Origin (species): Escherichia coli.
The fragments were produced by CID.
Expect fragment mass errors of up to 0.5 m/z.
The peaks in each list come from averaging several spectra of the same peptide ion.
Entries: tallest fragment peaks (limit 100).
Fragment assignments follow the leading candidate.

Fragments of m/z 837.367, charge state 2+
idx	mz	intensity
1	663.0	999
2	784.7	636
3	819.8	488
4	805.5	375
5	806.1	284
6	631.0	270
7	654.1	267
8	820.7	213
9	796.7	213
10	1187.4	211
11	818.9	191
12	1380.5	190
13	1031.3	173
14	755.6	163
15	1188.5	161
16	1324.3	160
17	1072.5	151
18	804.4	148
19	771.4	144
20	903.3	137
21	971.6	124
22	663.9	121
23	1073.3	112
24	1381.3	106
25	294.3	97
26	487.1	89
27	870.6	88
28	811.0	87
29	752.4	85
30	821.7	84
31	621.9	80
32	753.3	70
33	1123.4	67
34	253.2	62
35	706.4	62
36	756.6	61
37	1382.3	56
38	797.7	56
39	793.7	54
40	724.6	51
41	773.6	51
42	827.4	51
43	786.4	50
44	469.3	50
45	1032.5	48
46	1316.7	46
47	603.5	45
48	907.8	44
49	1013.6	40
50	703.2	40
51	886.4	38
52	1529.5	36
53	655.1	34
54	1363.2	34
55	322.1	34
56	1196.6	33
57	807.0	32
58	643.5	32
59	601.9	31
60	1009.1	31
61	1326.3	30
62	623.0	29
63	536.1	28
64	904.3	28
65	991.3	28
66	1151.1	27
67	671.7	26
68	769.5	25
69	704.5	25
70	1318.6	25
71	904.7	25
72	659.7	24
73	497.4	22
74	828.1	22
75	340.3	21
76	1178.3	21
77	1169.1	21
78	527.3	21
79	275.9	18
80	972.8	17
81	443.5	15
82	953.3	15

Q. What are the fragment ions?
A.
ion	m/z
y(2)	294.3
a(2)	322.1
b(3)-H2O	469.3
b(3)	487.1
y(11)++	663.0
b(5)	703.2
y(6)	771.4
b(6)-H2O	786.4
b(6)	804.4
y(7)	870.6
b(7)	903.3
b(7) iso1	904.3
y(8)-H2O	953.3
y(8)	971.6
b(8)	1031.3
b(8) iso1	1032.5
y(9)	1072.5
y(9) iso1	1073.3
b(9)	1178.3
y(10)	1187.4
y(10) iso1	1188.5
y(11)	1324.3
b(11)	1380.5
b(11) iso1	1381.3

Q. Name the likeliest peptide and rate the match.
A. YWHDTTVQM(ox)SDFK
Conf.: secure
Also possible: nothing close